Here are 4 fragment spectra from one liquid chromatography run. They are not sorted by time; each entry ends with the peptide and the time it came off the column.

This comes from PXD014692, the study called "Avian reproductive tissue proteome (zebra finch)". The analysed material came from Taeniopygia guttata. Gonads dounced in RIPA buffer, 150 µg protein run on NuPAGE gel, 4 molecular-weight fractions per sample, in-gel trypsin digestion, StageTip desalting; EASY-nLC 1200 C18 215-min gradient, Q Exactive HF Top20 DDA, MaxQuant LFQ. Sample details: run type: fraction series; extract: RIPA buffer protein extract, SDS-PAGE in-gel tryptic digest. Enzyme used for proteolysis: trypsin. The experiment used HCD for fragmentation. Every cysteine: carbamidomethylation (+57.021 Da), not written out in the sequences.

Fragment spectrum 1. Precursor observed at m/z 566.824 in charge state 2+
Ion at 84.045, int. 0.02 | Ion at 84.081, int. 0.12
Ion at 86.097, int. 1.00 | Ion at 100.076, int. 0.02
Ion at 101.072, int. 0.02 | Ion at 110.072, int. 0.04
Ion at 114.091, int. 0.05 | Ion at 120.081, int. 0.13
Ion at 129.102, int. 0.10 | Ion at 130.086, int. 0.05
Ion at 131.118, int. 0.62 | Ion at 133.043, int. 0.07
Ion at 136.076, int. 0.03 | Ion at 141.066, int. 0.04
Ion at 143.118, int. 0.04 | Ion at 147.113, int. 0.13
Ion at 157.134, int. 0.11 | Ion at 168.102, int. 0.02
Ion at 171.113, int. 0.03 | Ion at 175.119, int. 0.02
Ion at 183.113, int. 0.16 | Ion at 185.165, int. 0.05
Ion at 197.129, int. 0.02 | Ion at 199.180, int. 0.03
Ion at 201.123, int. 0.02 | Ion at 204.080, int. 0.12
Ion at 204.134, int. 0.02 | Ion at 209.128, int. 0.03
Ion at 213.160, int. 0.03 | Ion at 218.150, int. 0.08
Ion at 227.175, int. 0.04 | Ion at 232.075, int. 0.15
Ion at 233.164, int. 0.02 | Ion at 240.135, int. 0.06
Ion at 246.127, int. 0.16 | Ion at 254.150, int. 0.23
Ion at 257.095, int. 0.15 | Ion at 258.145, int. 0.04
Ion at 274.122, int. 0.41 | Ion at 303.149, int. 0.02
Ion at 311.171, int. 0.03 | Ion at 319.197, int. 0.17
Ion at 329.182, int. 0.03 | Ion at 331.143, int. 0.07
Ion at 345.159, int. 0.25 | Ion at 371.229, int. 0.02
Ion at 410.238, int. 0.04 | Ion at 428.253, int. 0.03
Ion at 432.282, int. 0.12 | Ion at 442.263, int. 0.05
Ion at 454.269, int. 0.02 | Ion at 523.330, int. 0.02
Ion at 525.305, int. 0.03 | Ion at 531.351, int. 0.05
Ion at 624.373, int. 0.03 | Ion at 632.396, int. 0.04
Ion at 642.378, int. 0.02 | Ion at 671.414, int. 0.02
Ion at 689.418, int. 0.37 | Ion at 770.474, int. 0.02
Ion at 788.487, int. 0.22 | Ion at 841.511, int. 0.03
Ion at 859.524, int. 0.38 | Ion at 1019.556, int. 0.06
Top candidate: LCAVGTVLTAK
Est. probability: 0.99
Peaks accounted for:
84.081: Imm-K-NH3
86.097: Imm-L/I
129.102: y(1)-H2O
130.086: y(1)-NH3
133.043: Imm-C(cam)
143.118: AV-CO internal
147.113: y(1)
171.113: AV internal
185.165: VL-CO internal
201.123: y(2)-NH3
204.080: CA-CO internal
213.160: VL internal
218.150: y(2)
232.075: CA internal
240.135: VGT-H2O internal
246.127: a(2)
258.145: VGT internal
274.122: b(2)
319.197: y(3)
329.182: AVGT internal
331.143: CAV internal
345.159: b(3)
371.229: GTVL internal
432.282: y(4)
531.351: y(5)
632.396: y(6)
671.414: y(7)-H2O
689.418: y(7)
770.474: y(8)-H2O
788.487: y(8)
841.511: y(9)-H2O
859.524: y(9)
1019.556: y(10)
Recorded at 122.7 min

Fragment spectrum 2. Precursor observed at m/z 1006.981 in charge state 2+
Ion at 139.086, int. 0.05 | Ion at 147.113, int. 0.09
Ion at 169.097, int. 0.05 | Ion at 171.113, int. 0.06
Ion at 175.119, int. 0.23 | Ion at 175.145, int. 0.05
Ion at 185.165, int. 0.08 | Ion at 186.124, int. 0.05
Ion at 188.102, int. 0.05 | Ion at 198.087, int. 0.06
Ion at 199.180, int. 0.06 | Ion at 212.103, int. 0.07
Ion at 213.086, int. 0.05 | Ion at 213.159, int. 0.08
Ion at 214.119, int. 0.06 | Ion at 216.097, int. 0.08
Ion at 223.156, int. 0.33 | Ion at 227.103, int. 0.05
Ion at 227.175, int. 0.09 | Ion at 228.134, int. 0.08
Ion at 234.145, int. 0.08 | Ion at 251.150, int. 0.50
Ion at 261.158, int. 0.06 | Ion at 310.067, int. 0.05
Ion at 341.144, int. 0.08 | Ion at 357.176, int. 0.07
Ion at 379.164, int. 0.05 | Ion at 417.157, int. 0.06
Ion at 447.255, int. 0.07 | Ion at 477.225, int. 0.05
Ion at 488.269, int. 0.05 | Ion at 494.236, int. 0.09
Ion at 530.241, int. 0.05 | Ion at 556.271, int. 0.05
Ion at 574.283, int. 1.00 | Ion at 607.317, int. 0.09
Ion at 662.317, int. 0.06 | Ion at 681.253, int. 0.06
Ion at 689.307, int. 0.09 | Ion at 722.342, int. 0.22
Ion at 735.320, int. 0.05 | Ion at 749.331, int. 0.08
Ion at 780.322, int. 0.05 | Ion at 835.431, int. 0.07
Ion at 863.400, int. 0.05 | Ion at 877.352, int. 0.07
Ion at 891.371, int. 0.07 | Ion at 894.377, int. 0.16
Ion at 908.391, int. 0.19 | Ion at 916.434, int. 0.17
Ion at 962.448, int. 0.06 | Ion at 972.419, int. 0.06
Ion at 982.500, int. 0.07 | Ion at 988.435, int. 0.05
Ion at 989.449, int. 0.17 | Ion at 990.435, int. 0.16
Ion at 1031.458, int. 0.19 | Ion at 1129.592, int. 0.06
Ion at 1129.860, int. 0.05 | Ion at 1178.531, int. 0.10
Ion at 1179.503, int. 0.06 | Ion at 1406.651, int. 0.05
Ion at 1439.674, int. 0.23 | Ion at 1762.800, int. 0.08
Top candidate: HLNEIDLFN(deam)NIDPNESK
Est. probability: 0.95
Peaks accounted for:
147.113: y(1)
212.103: PN internal
213.086: DP internal
223.156: a(2)
228.134: LN internal
234.145: y(2)
251.150: b(2)
261.158: LF internal
341.144: PNE internal
357.176: LNE internal
477.225: y(4)
494.236: b(4)
556.271: y(5)-H2O
574.283: y(5)
607.317: b(5)
689.307: y(6)
722.342: b(6)
835.431: b(7)
916.434: y(8)
982.500: b(8)
1031.458: y(9)
1178.531: y(10)
1406.651: y(12)
1439.674: b(12)
1762.800: y(15)
Recorded at 131.2 min

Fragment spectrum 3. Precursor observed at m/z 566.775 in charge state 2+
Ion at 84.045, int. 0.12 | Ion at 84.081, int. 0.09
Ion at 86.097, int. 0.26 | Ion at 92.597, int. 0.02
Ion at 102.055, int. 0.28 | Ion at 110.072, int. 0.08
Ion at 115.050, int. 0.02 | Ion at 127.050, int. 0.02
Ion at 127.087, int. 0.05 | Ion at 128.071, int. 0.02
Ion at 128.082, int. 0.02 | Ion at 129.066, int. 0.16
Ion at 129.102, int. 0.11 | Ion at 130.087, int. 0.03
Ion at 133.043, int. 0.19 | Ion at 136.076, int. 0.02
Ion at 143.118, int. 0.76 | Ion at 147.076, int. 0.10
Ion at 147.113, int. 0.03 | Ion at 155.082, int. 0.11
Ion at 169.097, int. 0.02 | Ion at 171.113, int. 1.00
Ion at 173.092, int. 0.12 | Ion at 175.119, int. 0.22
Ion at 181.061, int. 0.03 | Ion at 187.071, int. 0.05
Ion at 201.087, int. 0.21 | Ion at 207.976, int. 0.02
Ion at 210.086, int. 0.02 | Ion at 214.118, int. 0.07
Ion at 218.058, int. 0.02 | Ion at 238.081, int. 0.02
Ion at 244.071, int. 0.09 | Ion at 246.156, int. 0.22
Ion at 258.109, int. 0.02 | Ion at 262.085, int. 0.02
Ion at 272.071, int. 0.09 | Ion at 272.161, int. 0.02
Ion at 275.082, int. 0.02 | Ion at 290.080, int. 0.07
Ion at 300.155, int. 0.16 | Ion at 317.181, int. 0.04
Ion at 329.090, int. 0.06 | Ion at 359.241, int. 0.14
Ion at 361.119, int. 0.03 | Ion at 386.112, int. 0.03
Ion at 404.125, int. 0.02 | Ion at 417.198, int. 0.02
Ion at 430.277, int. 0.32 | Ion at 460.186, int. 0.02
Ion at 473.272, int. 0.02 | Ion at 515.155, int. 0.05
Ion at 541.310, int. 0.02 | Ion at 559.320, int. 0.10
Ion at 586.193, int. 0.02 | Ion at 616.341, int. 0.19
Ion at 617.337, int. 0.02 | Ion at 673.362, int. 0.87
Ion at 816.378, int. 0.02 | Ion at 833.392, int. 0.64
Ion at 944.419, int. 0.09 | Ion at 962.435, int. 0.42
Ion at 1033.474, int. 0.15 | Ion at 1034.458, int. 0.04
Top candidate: VAECGGEALAR
Est. probability: 0.99
Peaks accounted for:
84.045: Imm-E-H2O
86.097: Imm-L/I
102.055: Imm-E
115.050: GG internal
133.043: Imm-C(cam)
143.118: a(2)
171.113: b(2)
173.092: AE-CO internal
175.119: y(1)
187.071: GE internal
201.087: AE internal
218.058: CG internal
246.156: y(2)
258.109: GEA internal
262.085: EC-CO internal
272.071: EC-H2O internal
272.161: a(3)
275.082: CGG internal
290.080: EC internal
300.155: b(3)
359.241: y(3)
361.119: AEC internal
404.125: ECGG internal
417.198: y(8) 2+
430.277: y(4)
460.186: b(4)
541.310: y(5)-H2O
559.320: y(5)
616.341: y(6)
673.362: y(7)
833.392: y(8)
944.419: y(9)-H2O
962.435: y(9)
1033.474: y(10)
Recorded at 55.8 min

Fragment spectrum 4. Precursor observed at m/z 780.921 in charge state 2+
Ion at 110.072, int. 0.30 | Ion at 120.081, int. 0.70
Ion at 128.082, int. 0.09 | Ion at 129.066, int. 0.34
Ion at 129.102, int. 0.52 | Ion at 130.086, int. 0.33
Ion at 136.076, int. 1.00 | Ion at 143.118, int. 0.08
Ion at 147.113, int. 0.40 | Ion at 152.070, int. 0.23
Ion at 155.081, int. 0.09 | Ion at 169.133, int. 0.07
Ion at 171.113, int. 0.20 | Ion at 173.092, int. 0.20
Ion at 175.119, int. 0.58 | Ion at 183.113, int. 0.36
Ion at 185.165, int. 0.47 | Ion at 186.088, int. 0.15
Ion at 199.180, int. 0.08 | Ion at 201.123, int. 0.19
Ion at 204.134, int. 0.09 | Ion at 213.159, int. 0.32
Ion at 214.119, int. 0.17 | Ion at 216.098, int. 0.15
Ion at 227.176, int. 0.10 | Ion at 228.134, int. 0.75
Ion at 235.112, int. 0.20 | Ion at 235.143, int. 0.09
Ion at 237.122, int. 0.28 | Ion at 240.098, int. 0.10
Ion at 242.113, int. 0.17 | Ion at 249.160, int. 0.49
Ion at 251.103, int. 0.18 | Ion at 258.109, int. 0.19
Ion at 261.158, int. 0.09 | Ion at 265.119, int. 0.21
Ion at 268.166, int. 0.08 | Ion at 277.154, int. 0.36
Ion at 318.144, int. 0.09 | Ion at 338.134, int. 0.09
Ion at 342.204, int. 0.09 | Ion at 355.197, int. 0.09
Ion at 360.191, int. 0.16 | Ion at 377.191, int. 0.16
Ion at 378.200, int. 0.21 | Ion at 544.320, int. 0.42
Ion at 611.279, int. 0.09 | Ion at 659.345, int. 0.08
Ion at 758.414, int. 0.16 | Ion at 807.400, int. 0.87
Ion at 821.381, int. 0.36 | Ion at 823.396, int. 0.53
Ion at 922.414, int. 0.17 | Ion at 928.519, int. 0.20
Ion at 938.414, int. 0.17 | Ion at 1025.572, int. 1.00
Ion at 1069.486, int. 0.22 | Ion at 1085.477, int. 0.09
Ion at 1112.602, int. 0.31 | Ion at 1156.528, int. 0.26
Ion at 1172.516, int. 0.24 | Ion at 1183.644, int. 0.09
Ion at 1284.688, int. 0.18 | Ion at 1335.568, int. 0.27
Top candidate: LYTASPGLVN(deam)GLQAR
Est. probability: 0.99
Peaks accounted for:
136.076: Imm-Y
175.119: y(1)
242.113: SPG internal
249.160: a(2)
268.166: PGL internal
277.154: b(2)
355.197: SPGL internal
360.191: b(3)-H2O
378.200: b(3)
544.320: y(5)
659.345: y(6)
758.414: y(7)
928.519: y(9)
1025.572: y(10)
1112.602: y(11)
1183.644: y(12)
1284.688: y(13)
Recorded at 113.6 min